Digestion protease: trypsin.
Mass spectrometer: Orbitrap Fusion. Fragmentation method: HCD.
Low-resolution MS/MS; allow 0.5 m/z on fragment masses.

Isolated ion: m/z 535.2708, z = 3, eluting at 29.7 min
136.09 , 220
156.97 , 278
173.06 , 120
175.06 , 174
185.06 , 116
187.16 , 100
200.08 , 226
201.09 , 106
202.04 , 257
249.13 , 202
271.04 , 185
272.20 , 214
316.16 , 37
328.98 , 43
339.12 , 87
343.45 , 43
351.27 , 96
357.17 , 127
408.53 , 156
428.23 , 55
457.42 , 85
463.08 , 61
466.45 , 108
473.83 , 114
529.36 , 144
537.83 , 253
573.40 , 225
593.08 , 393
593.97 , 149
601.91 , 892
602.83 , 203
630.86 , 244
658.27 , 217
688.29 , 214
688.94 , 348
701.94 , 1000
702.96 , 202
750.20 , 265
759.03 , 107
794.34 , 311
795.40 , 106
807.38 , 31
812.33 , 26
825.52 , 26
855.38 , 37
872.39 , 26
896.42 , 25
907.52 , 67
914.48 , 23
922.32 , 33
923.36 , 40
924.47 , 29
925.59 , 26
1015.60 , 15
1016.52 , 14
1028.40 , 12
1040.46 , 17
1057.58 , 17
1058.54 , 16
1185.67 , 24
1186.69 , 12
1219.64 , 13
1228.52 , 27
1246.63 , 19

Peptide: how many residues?
Residue count: 13.

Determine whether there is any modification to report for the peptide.
None to report.

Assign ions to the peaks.
175.06 y1; 408.53 y6^2+; 473.83 y7^2+; 316.16 y7^3+; 537.83 y8^2+; 601.91 y9^2+; 701.94 y11^2+; 759.03 y12^2+; 202.04 b2; 428.23 y3-NH3; 1185.67 y9-NH3; 185.06 b2-NH3; 271.04 b3-H2O; 658.27 b6 or y10^2+; 1186.69 y9-NH3 13C

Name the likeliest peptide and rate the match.
SNSIQQMEQLNRR 0.99

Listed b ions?
b2.

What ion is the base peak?
m/z 701.94 is labelled y11^2+, which refers to the last 11 residues (SIQQMEQLNRR), charge 2+.